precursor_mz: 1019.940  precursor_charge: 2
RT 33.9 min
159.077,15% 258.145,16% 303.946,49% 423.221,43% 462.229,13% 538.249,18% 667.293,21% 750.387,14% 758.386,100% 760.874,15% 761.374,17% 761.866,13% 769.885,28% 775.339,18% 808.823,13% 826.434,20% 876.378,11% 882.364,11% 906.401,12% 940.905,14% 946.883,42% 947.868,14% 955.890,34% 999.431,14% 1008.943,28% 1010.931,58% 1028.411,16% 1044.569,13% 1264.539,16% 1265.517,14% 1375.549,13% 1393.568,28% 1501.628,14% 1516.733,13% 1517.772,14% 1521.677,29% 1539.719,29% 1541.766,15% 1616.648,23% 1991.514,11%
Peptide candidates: {"SAETEKEMANMKEDFEK plus a sodium ion in place of a proton (+21.982 Da), site not determined": "90%"}
Source protein: Myosin-4 (Myh4, Q5SX39); Protein positions: 846-862; Observed mass: 2037.865 Da
Labelled peaks: {"1010.931": "parent-H2O^2", "423.221": "y3", "946.883": "b16^2", "1521.677": "y12", "1393.568": "y11", "1616.648": "b14", "667.293": "b12-NH3^2", "775.339": "b7", "538.249": "y4", "1264.539": "y10", "258.145": "y2-H2O", "159.077": "b2", "940.905": "y15^2", "1501.628": "b13", "808.823": "b14^2", "1375.549": "y11-H2O", "906.401": "b8", "876.378": "y14^2", "882.364": "b15^2"}

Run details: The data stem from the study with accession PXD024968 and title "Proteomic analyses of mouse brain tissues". Sample origin: Mus musculus. Proteins were subjected to digestion with trypsin. Acquisition details: instrument Q Exactive HF, fragmentation HCD.